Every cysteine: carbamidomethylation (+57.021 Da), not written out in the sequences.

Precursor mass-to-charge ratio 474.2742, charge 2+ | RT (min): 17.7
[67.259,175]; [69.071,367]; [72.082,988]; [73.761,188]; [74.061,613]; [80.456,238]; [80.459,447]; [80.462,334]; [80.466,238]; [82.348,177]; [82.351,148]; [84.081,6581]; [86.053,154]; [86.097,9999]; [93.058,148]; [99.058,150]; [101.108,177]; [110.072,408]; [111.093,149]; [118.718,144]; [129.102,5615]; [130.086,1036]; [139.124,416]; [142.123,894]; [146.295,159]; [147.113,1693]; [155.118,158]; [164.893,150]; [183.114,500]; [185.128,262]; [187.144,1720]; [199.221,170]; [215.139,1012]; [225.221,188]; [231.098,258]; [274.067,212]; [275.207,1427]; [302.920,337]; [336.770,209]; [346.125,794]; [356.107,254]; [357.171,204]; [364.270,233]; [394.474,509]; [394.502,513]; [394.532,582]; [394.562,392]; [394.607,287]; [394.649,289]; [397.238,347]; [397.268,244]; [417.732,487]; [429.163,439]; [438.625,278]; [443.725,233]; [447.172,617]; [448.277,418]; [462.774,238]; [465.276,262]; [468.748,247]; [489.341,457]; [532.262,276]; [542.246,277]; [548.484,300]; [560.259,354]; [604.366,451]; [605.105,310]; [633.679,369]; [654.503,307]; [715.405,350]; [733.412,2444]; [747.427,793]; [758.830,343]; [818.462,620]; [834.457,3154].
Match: ITEDTIKK
Confidence: 0.99
Chemical formula: C41H74N10O15
Monoisotopic mass: 946.5335 Da
Precursor error: +0.4 ppm
Protein: Glutathione hydrolase proenzyme (ggt, A0A0B7GPJ9)
Measured neutral mass: 946.534 Da
Ions assigned: L/I immonium at 86.097, K-NH3 immonium at 84.081, y1-H2O+ at 129.102, y7+ at 834.457, y6+ at 733.412, a2+ at 187.144, y1+ at 147.113, y2+ at 275.207, y1-NH3+ at 130.086, b2+ at 215.139, int TED at 346.125, int TEDT at 447.172, T immonium at 74.061, y7++ at 417.732, y4+ at 489.341, y5+ at 604.366, b5+ at 560.259, y6-H2O+ at 715.405, b5-H2O+ at 542.246, a5+ at 532.262, int TE at 231.098, K immonium at 101.108

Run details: The sample: organism: Treponema phagedenis; material: cell pellet. Proteins were subjected to digestion with trypsin. Analysis was carried out on Q Exactive.